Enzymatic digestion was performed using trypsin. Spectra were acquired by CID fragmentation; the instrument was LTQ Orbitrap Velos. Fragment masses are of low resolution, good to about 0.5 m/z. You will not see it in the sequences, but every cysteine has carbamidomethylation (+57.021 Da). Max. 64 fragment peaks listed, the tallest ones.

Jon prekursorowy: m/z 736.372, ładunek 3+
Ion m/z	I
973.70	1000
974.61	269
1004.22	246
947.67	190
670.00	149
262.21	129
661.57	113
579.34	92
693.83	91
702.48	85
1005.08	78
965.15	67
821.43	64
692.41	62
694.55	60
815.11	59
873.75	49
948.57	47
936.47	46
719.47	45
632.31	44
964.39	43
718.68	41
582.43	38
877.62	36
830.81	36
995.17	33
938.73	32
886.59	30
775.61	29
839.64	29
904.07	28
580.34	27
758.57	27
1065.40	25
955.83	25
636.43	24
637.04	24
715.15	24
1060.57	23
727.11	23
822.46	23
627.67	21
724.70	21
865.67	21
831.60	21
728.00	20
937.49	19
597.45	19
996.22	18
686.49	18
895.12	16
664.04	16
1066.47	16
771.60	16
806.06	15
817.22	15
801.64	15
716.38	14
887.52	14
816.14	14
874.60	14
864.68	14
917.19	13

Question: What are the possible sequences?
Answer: SIISEQLDKKEDEITTDSR, probability 99%

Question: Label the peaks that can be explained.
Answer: {"y2": 262.21, "y5": 579.34, "y5 13C": 580.34, "b11++": 636.43, "y11++": 661.57, "y17+++": 670.00, "y6": 692.41, "b12++": 693.83, "b13++": 758.57, "y13++": 775.61, "b14++": 815.11, "y7": 821.43, "y7 13C": 822.46, "y14++": 839.64, "b15++": 865.67, "b8": 886.59, "b8 13C": 887.52, "y15++": 904.07, "y8": 936.47, "y8 13C": 937.49, "y16++": 947.67, "b17++": 973.70, "y17++": 1004.22, "y18++": 1060.57}

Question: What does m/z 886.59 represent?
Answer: m/z 886.59 is due to b8, that is, the first 8 residues (SIISEQLD), charge 1+.

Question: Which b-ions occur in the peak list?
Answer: b8, b11, b12, b13, b14, b15 and b17.